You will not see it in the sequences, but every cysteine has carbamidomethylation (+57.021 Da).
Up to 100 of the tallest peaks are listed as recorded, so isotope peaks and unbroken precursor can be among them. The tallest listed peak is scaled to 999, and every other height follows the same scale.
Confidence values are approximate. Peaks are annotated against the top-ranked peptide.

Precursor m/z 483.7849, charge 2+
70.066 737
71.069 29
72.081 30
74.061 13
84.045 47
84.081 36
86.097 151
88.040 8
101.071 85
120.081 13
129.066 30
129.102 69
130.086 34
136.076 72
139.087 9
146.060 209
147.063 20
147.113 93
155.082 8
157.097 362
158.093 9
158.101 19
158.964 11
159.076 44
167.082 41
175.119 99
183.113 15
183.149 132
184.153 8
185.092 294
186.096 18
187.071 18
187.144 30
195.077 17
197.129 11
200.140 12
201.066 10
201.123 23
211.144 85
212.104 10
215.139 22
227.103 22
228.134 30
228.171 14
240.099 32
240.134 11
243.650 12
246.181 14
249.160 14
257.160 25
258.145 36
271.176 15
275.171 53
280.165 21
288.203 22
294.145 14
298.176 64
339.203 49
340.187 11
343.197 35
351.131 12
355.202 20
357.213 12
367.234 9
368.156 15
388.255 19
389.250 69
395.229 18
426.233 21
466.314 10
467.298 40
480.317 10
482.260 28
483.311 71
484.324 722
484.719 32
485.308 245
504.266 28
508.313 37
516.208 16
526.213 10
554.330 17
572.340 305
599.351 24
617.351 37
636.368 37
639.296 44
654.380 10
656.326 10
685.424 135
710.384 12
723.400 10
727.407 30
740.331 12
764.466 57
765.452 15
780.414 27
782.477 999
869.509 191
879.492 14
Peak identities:
147.113,y1 +K
275.171,y2 +Q
388.255,y3 +L
572.340,y5 +SP
685.424,y6 +L
782.477,y7 +P
869.509,y8 +S
185.092,b2 +PS
395.229,b4 +PL
129.102,y1-H2O
130.086,y1-NH3
257.160,y2-H2O
258.145,y2-NH3
467.298,y4-H2O
554.330,y5-H2O
764.466,y7-H2O
765.452,y7-NH3
167.082,b2-H2O
157.097,a2
367.234,a4
183.113,int(LS-H2O)
183.149,int(PL-CO)
201.123,int(LS)
211.144,int(PL)
280.165,int(SPL-H2O)
298.176,int(SPL)
339.203,int(PLQ)
426.233,int(SPLQ)
508.313,int(PLSPL)
636.368,int(PLSPLQ)
70.066,imm. P
84.045,imm. Q-NH3
84.081,imm. K-NH3
86.097,imm. L/I
101.071,imm. Q
71.069,imm. P+i
158.101,a2+i
184.153,int(PL-CO)+i
186.096,b2+i
Best match: PSPLSPLQK
ID confidence: confident, 99%
Calculated monoisotopic mass: 965.5546 Da; Precursor error: +0.7 ppm; Matched intensity: 64%; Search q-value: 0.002; Organism: Candidatus Nitrosocaldus

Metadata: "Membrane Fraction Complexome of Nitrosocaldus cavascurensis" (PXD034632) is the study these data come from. The sample material stems from Candidatus Nitrosocaldus cavascurensis. The sample: material: cell membrane fraction; medium: freshwater medium with 1 mM ammonium chloride and 1 mM pyruvate; setting: bioreactor batch culture at 68 °C, pH 7.0; extract: n-dodecyl-beta-D-maltoside solubilized membrane proteins, blue-native PAGE gel bands. Proteins were proteolysed with trypsin. MS instrument: Q Exactive HF. Fragment peaks have been charge-reduced to 1+ wherever their charge could be determined.